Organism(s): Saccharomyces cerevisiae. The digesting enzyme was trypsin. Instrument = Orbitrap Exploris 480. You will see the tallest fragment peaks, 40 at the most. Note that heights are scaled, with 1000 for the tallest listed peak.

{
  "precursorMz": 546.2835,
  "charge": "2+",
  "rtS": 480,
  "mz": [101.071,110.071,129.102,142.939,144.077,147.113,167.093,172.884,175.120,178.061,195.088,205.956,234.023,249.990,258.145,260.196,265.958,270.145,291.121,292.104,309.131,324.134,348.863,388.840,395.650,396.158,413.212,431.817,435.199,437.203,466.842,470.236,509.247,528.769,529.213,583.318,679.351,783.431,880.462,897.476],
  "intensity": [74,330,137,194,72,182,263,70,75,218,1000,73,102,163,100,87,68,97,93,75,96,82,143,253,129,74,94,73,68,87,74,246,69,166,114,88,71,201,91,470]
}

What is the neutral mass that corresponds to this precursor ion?
In daltons, 1090.552, from (m/z − 1.00728) × 2.

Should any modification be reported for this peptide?
No, there is none to report.

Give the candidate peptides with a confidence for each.
#1 GHNSIIGHEK: 0.99

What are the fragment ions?
  110.071 imm H
  129.102 y1-H2O
  147.113 y1
  167.093 a2
  195.088 b2
  258.145 y2-H2O
  291.121 b3-H2O
  292.104 b3-NH3
  309.131 b3
  396.158 b4
  413.212 y3
  470.236 y4
  509.247 b5
  583.318 y5
  679.351 b7
  783.431 y7
  880.462 y8-NH3
  897.476 y8

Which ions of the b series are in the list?
b2, b3, b4, b5 and b7.